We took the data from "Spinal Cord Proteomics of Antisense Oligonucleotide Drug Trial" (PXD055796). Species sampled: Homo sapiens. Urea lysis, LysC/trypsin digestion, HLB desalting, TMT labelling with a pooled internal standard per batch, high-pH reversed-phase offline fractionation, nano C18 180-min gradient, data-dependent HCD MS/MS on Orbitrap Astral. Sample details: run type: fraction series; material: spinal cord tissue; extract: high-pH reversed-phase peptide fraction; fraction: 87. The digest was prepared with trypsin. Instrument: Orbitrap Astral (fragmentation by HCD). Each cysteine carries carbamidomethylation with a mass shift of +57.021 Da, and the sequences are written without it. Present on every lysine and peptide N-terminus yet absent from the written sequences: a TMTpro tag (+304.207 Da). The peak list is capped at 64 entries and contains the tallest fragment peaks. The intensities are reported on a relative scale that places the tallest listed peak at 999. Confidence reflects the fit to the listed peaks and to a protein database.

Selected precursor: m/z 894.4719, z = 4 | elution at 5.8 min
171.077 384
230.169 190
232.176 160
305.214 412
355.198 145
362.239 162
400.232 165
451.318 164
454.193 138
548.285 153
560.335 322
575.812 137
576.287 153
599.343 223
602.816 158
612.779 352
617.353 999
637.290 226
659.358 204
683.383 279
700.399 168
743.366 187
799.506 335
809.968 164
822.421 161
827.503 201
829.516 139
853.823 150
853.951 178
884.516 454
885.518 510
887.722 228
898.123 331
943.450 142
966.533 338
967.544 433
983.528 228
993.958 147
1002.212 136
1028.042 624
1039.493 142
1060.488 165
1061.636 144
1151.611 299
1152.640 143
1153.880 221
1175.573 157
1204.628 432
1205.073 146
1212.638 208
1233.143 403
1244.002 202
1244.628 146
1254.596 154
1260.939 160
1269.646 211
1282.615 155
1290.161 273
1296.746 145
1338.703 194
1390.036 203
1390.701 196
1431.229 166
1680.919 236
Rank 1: GPTGPIGP[+15.9949]P[+15.9949]GPAGQP[+15.9949]GDKGEGGAP[+15.9949]GLP[+15.9949]GIAGPR
Probability correct: 0.35
Runners-up: none found
Peak annotations: whole tag (305.21), internal AP[+15.9949]GL (355.20), b(1) (362.24), y(4) (400.23), b(3) (560.34), b(4)-H2O (599.34), b(4) (617.35), y(7) (683.38), y(24)+++ (822.42), b(6) (827.50), b(7) (884.52), b(7) 13C (885.52), y(10) (966.53), y(19)++ (1028.04), y(13) (1151.61), y(23)++ (1204.63), b(20)++ (1212.64), y(24)++ (1233.14), b(22)++ (1269.65), y(28)++ (1431.23)